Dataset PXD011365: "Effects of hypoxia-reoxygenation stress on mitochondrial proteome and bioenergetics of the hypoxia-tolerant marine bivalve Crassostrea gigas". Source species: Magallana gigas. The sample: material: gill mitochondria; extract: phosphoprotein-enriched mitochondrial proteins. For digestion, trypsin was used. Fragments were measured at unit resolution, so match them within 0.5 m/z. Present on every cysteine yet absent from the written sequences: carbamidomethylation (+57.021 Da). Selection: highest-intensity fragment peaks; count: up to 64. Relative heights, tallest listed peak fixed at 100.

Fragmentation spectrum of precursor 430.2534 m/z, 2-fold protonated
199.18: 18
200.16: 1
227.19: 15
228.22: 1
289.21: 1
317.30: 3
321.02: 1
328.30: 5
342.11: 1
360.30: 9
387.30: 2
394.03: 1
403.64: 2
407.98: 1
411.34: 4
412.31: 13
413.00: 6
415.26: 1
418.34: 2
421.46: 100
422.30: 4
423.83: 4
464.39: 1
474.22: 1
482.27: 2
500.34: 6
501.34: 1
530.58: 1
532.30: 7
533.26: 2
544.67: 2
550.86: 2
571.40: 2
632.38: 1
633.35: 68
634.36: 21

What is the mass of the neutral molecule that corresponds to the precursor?
Result 858.492 Da; calc: (m/z − 1.00728) × 2.

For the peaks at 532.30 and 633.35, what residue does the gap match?
Measured gap 101.05 versus residue mass 101.05: a match to threonine (T).

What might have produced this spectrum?
LITTAANR
How sure: 95%
Other candidates: none

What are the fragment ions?
360.30: y3, 532.30: y5, 633.35: y6, 317.30: y6^2, 227.19: b2, 328.30: b3, 500.34: b5, 411.34: b4-H2O, 412.31: b4-NH3, 482.27: b5-H2O, 199.18: a2, 421.46: p-H2O^2, 501.34: b5 M+1, 533.26: y5 M+1, 634.36: y6 M+1

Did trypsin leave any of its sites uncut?
It has none.

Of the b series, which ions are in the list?
b2, b3 and b5.